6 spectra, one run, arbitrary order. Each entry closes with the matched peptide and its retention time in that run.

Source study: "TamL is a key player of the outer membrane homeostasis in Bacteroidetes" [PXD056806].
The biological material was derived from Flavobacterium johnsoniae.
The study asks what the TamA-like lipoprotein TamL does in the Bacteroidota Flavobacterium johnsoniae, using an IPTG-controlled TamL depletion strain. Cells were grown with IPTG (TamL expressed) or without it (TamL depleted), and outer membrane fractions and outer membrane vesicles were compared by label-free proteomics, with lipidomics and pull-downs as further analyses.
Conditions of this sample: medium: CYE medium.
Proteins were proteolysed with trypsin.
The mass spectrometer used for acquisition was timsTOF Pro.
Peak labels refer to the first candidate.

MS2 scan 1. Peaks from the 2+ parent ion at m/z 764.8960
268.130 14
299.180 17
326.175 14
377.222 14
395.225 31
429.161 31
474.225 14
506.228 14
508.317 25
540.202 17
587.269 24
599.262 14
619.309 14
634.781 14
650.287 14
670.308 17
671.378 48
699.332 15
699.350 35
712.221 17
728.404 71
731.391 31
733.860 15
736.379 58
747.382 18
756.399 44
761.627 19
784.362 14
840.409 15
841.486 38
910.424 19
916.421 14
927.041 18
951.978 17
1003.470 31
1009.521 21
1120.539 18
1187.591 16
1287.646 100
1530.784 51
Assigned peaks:
326.175 b3-17
377.222 y3-18
395.225 y3
508.317 y4
587.269 b5
670.308 b6-18
671.378 y5
699.350 y12-18^2+
728.404 y6
756.399 parent-17^2+
784.362 b7-17
840.409 b8-18
841.486 y7
1003.470 b9-18
1287.646 y11
Putative peptide: IQTDETIGYLFTK
How sure: 98%
Recorded at 71.7 min

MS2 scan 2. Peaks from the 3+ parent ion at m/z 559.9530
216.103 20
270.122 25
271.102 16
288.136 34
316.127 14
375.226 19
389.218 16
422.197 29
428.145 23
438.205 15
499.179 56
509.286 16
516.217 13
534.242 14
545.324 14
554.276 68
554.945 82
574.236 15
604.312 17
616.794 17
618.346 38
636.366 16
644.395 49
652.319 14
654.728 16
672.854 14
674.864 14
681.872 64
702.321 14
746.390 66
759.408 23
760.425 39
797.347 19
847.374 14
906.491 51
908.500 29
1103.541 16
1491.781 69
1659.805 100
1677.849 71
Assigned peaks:
288.136 a2
316.127 b2
375.226 y3
509.286 y9-17^2+
516.217 b4
545.324 y5
554.276 parent-17^3+
644.395 y6
652.319 b11^2+
672.854 y12-18^2+
681.872 y12^2+
746.390 y13^2+
906.491 y8
1491.781 y13
1677.849 parent
Putative peptide: WEEAQKFDVGLDLK
How sure: 99%
Recorded at 65.4 min

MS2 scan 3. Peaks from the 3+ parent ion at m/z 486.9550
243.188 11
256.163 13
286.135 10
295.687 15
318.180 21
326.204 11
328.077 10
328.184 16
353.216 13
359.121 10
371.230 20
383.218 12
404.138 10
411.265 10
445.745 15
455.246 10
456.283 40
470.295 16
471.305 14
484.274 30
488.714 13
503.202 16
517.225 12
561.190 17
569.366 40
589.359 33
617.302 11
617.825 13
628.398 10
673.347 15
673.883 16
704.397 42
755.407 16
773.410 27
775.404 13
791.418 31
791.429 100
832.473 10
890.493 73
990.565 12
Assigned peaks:
326.204 b6-17^2+
328.184 internal EVV
353.216 b3-18
371.230 b3
404.138 internal SDSN
445.745 y8^2+
456.283 internal KEVV
470.295 b4
569.366 b5
589.359 y5
704.397 y6
773.410 y7-18
791.429 y7
890.493 y8
Putative peptide: LKEVVVSDSNLKK
How sure: 99%
Recorded at 21.7 min

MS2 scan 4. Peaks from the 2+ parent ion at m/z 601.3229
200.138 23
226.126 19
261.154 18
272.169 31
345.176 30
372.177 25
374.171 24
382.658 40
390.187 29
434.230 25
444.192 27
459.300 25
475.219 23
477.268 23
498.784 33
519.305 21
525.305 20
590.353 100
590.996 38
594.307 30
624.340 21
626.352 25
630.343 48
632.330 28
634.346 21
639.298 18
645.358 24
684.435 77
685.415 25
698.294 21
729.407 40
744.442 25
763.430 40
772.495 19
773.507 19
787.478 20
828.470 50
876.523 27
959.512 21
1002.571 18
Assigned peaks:
272.169 y2
374.171 b3
630.343 y5
729.407 y6
828.470 y7
959.512 y8
Putative peptide: ELMVVPNFPR
How sure: 99%
Recorded at 71.3 min

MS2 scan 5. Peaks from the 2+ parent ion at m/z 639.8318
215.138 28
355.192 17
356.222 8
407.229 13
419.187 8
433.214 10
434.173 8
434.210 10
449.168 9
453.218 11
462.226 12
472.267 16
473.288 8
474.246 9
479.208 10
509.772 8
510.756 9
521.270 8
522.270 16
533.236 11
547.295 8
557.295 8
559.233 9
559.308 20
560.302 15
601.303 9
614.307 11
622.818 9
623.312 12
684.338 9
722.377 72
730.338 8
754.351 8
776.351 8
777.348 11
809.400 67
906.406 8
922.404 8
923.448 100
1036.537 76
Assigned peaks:
215.138 a2
355.192 y3-18
356.222 b3
453.218 y8-18^2+
462.226 y8^2+
509.772 y9-18^2+
557.295 b5
559.308 y5
722.377 y6
809.400 y7
906.406 y8-17
923.448 y8
1036.537 y9
Putative peptide: EILNSYSVEPK
How sure: 99%
Recorded at 43.5 min

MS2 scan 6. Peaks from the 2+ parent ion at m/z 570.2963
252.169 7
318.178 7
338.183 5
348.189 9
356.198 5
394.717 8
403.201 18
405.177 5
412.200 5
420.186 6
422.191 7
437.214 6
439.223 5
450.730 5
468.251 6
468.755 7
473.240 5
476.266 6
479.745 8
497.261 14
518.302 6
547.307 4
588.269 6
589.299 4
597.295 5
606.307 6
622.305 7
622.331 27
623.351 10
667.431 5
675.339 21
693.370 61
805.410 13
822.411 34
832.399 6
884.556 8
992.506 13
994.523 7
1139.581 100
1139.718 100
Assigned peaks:
318.178 b3
338.183 y5-18^2+
403.201 y6-17^2+
468.251 y7^2+
468.755 y7^2+ M+1
693.370 y5
822.411 y6
992.506 y8
1139.581 parent
Putative peptide: FGIENFREK
How sure: 99%
Recorded at 41.7 min